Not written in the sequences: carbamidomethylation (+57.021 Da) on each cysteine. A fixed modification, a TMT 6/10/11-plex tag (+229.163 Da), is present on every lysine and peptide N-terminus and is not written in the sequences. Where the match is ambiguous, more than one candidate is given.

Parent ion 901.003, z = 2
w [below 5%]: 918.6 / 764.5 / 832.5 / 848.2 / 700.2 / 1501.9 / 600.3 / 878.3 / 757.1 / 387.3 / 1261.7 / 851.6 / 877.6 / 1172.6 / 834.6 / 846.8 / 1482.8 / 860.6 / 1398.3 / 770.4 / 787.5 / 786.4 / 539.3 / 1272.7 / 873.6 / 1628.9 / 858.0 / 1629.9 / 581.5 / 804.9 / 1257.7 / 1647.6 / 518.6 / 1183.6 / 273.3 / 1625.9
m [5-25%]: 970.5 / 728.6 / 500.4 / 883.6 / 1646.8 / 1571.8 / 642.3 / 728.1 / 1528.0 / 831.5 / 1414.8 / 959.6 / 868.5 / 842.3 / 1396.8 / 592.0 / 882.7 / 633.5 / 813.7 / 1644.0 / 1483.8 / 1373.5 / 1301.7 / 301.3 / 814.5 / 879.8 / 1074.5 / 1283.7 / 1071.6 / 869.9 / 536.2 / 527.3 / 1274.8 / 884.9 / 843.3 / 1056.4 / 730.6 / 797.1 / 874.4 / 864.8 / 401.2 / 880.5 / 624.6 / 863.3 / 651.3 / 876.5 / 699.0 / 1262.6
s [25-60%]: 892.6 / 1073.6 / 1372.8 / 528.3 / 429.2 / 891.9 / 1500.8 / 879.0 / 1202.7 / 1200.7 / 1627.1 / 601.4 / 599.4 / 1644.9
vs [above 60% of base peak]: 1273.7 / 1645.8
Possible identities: {"AQVAENQTETLIVR": "almost certain, 99%"}
PTMs: only the fixed ones
Calculated mass: 1799.9944 Da
Explained intensity: 54%
Bonds covered: 12 of 13
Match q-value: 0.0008
Observed mass: 1799.991 Da
Interpreted peaks: 273.3 = a1, 301.3 = b1, 387.3 = y3, 401.2 = a2, 429.2 = b2, 500.4 = y4 or a3, 528.3 = b3, 581.5 = b4-H2O, 599.4 = b4, 600.3 = b4 13C, 601.4 = y5, 728.6 = b5, 831.5 = y7, 832.5 = y7 13C, 891.9 = parent-H2O²⁺, 959.6 = y8, 970.5 = b7, 1071.6 = b8, 1073.6 = y9, 1074.5 = y9 13C, 1172.6 = a9, 1183.6 = b9-NH3, 1200.7 = b9, 1202.7 = y10, 1273.7 = y11, 1274.8 = y11 13C, 1283.7 = b10-H2O, 1301.7 = b10, 1372.8 = y12, 1396.8 = b11-H2O, 1414.8 = b11, 1482.8 = y13-H2O, 1483.8 = y13-NH3, 1500.8 = y13, 1501.9 = y13 13C, 1528.0 = b12

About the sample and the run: Derived from Mus musculus. Sample details: strain: embryonic stem cells; material: cells; extract: CAPTURE2.0 biotin pull-down (biotinylated dCas9 with MIR-targeting sgRNAs). Proteolysis was carried out with trypsin. Instrument used: Orbitrap Eclipse. Fragmentation used: CID. The fragment scans are low resolution (about ±0.5 m/z).